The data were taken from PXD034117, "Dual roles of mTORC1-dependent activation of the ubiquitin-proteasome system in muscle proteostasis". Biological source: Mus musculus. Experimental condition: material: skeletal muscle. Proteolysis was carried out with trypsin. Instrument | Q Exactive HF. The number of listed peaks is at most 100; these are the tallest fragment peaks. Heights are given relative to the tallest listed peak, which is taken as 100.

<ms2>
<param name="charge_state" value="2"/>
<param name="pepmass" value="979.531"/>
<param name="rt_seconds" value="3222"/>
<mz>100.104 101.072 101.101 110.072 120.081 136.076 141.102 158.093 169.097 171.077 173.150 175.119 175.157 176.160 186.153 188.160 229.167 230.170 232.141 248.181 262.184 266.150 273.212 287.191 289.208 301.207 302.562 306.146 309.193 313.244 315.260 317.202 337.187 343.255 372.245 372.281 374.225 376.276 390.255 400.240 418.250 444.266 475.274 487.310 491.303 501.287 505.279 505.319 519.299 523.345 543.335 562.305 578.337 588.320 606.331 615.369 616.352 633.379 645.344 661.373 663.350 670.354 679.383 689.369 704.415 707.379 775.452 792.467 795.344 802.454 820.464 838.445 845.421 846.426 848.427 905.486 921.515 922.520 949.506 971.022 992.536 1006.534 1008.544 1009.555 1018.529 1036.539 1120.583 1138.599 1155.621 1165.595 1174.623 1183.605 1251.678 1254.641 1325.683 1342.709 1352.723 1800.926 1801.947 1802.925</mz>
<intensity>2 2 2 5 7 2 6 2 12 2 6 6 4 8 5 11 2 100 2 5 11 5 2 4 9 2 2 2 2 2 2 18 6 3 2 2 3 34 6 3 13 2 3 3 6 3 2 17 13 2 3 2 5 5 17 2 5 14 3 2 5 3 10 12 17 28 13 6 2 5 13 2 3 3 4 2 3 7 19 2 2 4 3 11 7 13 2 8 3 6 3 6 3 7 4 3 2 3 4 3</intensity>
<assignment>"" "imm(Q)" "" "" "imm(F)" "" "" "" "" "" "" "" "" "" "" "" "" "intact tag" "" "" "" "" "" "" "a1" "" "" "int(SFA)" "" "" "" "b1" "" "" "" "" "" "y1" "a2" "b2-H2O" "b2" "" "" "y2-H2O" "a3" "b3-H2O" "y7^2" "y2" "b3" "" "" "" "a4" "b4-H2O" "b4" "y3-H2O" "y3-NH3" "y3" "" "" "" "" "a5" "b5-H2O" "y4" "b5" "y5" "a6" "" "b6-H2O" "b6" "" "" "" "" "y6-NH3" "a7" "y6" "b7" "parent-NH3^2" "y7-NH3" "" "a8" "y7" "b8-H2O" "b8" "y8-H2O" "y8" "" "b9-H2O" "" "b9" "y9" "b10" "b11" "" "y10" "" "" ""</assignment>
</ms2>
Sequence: [TMT6plex]-STTSTIESFAAQEK[TMT6plex] [almost certain]
Elemental formula: C79[13C]8H142N18[15N]2O30
Calculated mass: 1957.0410 Da
Explained intensity: 72%
Bond coverage: 13 of 13
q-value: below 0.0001
Observed mass: 1957.047 Da